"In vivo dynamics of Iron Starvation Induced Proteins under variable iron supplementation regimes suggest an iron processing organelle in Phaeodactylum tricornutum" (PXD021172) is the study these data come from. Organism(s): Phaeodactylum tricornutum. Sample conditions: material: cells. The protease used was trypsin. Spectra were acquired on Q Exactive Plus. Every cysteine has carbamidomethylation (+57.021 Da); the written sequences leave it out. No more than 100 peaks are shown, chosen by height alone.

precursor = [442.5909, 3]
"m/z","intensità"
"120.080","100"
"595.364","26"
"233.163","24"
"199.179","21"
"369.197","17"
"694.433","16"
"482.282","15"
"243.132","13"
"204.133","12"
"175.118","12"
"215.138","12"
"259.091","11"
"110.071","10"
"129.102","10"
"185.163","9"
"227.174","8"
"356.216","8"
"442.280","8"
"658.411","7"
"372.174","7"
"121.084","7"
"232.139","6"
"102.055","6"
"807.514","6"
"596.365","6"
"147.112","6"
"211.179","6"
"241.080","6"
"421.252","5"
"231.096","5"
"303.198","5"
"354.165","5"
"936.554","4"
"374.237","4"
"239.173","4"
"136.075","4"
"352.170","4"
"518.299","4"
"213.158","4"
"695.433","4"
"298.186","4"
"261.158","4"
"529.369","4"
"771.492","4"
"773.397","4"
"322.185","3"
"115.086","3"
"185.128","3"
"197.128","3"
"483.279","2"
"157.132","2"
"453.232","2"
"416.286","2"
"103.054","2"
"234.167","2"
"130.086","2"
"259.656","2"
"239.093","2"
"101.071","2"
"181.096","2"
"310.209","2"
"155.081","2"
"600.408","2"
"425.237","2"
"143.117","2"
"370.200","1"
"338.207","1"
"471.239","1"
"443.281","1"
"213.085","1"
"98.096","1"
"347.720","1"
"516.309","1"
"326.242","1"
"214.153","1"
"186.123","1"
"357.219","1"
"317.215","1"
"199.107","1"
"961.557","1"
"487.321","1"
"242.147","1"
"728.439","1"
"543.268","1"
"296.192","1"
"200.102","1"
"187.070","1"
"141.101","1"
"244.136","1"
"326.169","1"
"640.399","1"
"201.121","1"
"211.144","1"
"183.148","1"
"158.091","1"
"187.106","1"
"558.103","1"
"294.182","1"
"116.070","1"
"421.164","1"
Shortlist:
  FLEELVLIHGR (prob. 99%)
PTMs: none | Formula: C62H100N16O16 | Explained intensity: 70% | Bonds covered: 9 of 10 | From protein: Phospholipid-transporting ATPase (ATPase-P4, B7G6C5) | Species: Phaeodactylum tricornutum | Neutral mass: 1324.751 Da | Residues whose order the peaks leave open: F1-L2
Ions assigned: 120.080 is Imm-F; 595.364 is y5+; 233.163 is a2+; 199.179 is int(LI-CO); 369.197 is y3+; 694.433 is y6+; 482.282 is y4+; 243.132 is int(LE); 175.118 is y1+; 215.138 is int(LE-CO); 259.091 is int(EE); 110.071 is Imm-H; 185.163 is int(LV-CO); 227.174 is int(LI); 372.174 is int(LEE); 121.084 is Imm-F M+1; 232.139 is y2+; 102.055 is Imm-E; 807.514 is y7+; 596.365 is y5+ M+1; 241.080 is int(EE-H2O); 231.096 is int(EE-CO); 354.165 is int(LEE-H2O); 936.554 is y8+; 352.170 is y3-NH3+; 213.158 is int(LV); 695.433 is y6+ M+1; 298.186 is y5++; 261.158 is b2+; 234.167 is a2+ M+1; 370.200 is y3+ M+1; 471.239 is int(EELV); 347.720 is y6++; 326.242 is int(LVL); 244.136 is int(LE) M+1; 158.091 is y1-NH3+
Looks chimeric with: AHLVPPILIGLGK, charge 3, m/z 443.29; its peaks: 147.112 is y1+; 204.133 is y2+; 317.215 is y3+; 322.185 is b3+; 374.237 is y4+; 421.252 is b4+; 487.321 is y5+; 600.408 is y6+; 728.439 is b7+